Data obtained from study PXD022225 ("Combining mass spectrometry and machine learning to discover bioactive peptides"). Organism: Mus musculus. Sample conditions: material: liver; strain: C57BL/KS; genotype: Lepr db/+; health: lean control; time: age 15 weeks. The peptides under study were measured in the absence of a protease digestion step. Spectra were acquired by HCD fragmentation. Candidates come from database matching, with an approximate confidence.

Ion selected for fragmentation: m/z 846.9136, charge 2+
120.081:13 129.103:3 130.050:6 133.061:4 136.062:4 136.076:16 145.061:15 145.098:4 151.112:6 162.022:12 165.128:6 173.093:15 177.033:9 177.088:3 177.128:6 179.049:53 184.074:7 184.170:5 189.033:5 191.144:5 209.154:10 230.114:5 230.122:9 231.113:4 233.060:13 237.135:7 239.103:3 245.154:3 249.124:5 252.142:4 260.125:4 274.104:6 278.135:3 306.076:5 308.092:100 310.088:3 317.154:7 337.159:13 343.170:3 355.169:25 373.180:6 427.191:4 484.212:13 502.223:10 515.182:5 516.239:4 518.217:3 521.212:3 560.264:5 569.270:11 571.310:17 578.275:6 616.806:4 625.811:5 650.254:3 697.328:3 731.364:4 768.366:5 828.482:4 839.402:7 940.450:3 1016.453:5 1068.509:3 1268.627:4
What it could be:
  VHTGSSGAAATQSLFTAS | 90%
Mods: none; Molecular formula: C71H113N21O27; Precursor mass error: +0.7 ppm; Backbone bonds with an ion: 11 of 17; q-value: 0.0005
Fragment assignments:
120.081 13 immonium F
129.103 3 n/a
130.050 6 n/a
133.061 4 n/a
136.062 4 n/a
136.076 16 n/a
145.061 15 n/a
145.098 4 n/a
151.112 6 n/a
162.022 12 n/a
165.128 6 n/a
173.093 15 n/a
177.033 9 n/a
177.088 3 y2
177.128 6 n/a
179.049 53 n/a
184.074 7 n/a
184.170 5 n/a
189.033 5 n/a
191.144 5 n/a
209.154 10 n/a
230.114 5 n/a
230.122 9 n/a
231.113 4 n/a
233.060 13 n/a
237.135 7 b2
239.103 3 n/a
245.154 3 n/a
249.124 5 n/a
252.142 4 n/a
260.125 4 y3-H2O
274.104 6 n/a
278.135 3 y3
306.076 5 n/a
308.092 100 n/a
310.088 3 n/a
317.154 7 n/a
337.159 13 n/a
343.170 3 n/a
355.169 25 n/a
373.180 6 n/a
427.191 4 n/a
484.212 13 n/a
502.223 10 n/a
515.182 5 n/a
516.239 4 n/a
518.217 3 n/a
521.212 3 n/a
560.264 5 n/a
569.270 11 b6
571.310 17 n/a
578.275 6 b13++
616.806 4 n/a
625.811 5 b14-H2O++
650.254 3 n/a
697.328 3 b8
731.364 4 n/a
768.366 5 b9
828.482 4 n/a
839.402 7 b10
940.450 3 b11
1016.453 5 n/a
1068.509 3 b12
1268.627 4 b14